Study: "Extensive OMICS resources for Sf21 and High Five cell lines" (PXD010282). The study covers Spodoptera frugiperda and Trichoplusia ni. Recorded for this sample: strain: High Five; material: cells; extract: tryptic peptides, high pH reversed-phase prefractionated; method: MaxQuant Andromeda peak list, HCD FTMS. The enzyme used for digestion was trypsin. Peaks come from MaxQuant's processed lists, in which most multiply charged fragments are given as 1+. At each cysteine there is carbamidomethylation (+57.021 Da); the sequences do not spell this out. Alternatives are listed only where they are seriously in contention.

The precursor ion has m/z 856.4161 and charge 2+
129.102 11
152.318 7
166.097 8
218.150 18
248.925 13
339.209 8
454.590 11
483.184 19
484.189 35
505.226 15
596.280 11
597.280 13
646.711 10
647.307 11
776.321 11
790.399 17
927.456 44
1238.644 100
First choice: GAGSNSPTIHALTGDDAK [probable, 90%]
PTMs: none
Theoretical neutral mass: 1710.8173 Da
Bond coverage: 5 of 17
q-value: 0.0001
Protein's organism: Trichoplusia ni
Precursor neutral mass: 1710.818 Da
Residues whose order the peaks leave open: G1-S6, P7-I9, A11-T13, G14-D16, A17-K18
Peak annotations:
218.150,y(2) +AK
505.226,y(5) +GDD
790.399,y(8) +ALT
927.456,y(9) +H
1238.644,y(12) +PTI
129.102,y(1)-H2O